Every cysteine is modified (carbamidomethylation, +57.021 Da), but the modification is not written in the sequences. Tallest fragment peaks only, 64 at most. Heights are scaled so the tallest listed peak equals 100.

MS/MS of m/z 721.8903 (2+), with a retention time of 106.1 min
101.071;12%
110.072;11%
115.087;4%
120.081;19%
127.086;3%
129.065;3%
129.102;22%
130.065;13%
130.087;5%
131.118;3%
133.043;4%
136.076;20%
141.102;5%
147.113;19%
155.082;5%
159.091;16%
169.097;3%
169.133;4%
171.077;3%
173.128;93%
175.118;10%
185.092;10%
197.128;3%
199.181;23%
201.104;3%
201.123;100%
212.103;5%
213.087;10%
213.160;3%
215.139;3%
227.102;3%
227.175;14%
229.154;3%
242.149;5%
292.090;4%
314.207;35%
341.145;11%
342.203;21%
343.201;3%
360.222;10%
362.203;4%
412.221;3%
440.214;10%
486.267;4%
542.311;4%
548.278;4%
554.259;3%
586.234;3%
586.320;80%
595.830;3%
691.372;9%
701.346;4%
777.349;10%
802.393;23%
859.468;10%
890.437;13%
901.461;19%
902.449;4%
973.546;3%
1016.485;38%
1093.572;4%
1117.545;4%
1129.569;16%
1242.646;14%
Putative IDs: {"TVLLDVTDPENVK": "99%"}
Modified residues: none
Theoretical neutral mass: 1441.7664 Da
Cleavages seen: 9 of 12
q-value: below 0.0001
From protein: Dehydrogenase/reductase SDR family member 9 (DHRS9, Q9BPW9)
Residues: 79-91
Order taken from the database: T1-V2, P9-E10, N11-V12
Peaks accounted for: y(1)-H2O (129.102) | y(1)-NH3 (130.087) | y(1) (147.113) | a(2) (173.128) | internal LL-CO (199.181) | b(2) (201.123) | internal VL (213.160) | internal PE (227.102) | internal LL (227.175) | y(2)-NH3 (229.154) | b(3) (314.207) | internal PEN (341.145) | internal LLD (342.203) | y(3)-NH3 (343.201) | y(3) (360.222) | internal PENV (440.214) | b(5) (542.311) | y(5) (586.320) | y(6) (701.346) | y(7) (802.393) | y(8) (901.461) | y(9) (1016.485) | y(10) (1129.569) | y(11) (1242.646)
Likely co-fragmented peptide: DPNNLLNDWSQK (2+, m/z 722.34): b(2) (213.087) | y(3) (362.203) | y(4) (548.278) | b(5) (554.259) | y(6) (777.349) | y(7) (890.437)

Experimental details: Species of origin: Homo sapiens. Conditions of this sample: material: tumor tissue; clinical group: papillary craniopharyngioma. Protein cleavage by trypsin. Acquired on Q Exactive Plus with HCD.